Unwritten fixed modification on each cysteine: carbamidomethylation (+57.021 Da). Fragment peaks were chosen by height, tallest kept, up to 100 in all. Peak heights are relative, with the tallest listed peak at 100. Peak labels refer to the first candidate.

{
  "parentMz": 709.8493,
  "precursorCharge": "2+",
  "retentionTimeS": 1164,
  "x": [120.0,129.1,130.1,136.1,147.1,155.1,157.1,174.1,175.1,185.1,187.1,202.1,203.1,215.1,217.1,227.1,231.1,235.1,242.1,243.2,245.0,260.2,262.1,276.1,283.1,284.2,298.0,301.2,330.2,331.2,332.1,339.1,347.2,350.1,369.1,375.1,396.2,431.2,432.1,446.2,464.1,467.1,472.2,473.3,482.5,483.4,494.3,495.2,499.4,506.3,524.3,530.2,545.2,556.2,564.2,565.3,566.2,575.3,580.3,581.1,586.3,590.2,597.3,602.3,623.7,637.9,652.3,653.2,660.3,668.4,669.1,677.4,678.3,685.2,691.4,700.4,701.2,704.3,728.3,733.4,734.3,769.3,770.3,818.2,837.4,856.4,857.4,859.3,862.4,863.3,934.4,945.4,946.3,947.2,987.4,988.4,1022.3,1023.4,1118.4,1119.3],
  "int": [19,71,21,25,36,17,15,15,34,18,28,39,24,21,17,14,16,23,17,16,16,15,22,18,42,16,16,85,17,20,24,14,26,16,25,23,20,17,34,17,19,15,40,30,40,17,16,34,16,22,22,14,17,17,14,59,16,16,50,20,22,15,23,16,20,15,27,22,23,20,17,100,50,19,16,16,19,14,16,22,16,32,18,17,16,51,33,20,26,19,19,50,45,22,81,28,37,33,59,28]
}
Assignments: 120.0 Imm-F, 129.1 y1-H2O, 147.1 y1, 174.1 a2, 185.1 b2-NH3, 202.1 b2, 242.1 y2-H2O, 260.2 y2, 283.1 b3-H2O, 301.2 b3, 331.2 y3, 432.1 b4, 494.3 y9++, 545.2 b5-H2O, 565.3 y5, 566.2 y5 iso1, 580.3 b11++, 769.3 y7, 770.3 y7 iso1, 856.4 y8, 857.4 y8 iso1, 934.4 b9-NH3, 987.4 y9, 988.4 y9 iso1, 1118.4 y10, 1119.3 y10 iso1
Likeliest peptide: NSVMMSGFPHAIK
Match probability: 99%
Other contenders: none close
Chemical formula: C62H99N17O17S2 | Calculated mass: 1417.6846 Da | Mass error: -0.4 ppm | Backbone bonds with an ion: 9 of 12 | Precursor neutral mass: 1417.684 Da | Residues the ladder does not order: N1-S2, G7-F8, P9-H10

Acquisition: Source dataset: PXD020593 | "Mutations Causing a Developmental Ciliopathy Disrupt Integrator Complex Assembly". Species in the dataset: Drosophila melanogaster and Homo sapiens. Enzymatic digestion was performed using trypsin. The peptides were measured on Orbitrap Fusion. MS2 resolution: low (0.5 m/z tolerance).